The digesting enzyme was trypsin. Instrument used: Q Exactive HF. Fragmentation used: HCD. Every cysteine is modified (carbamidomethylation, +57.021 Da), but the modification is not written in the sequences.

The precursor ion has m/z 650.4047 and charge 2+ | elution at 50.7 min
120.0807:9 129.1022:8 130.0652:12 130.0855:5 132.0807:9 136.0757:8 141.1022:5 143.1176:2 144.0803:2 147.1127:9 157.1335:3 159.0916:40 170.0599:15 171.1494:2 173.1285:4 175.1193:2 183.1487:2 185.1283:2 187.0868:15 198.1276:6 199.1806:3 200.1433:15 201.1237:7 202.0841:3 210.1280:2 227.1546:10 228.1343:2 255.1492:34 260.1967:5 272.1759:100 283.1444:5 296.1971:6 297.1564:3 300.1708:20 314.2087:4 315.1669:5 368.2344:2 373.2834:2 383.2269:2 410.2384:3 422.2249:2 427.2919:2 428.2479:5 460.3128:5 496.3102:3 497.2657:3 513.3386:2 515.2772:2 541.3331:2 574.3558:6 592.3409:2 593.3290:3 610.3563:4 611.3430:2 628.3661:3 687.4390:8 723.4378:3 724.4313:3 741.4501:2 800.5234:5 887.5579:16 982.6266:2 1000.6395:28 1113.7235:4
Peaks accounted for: y1-18 (129.1022), y1-17 (130.0855), y1 (147.1127), immonium W (159.0916), int. LS-28 (173.1285), int. LS (201.1237), int. NS (202.0841), int. LN (228.1343), y2 (260.1967), a2 (272.1759), int. ILS-18 (296.1971), int. LNS-18 (297.1564), b2 (300.1708), int. ILS (314.2087), int. LNS (315.1669), y3 (373.2834), int. ILSL (427.2919), int. SLLN (428.2479), y4 (460.3128), y5 (574.3558), y6 (687.4390), y7 (800.5234), y8 (887.5579), y9-18 (982.6266), y9 (1000.6395), y10 (1113.7235)
Plausible peptides:
1. WILSLLNSLIK: firm, 99%
Theoretical neutral mass: 1298.7962 Da | Matched intensity: 59% | Backbone bonds with an ion: 10 of 10 | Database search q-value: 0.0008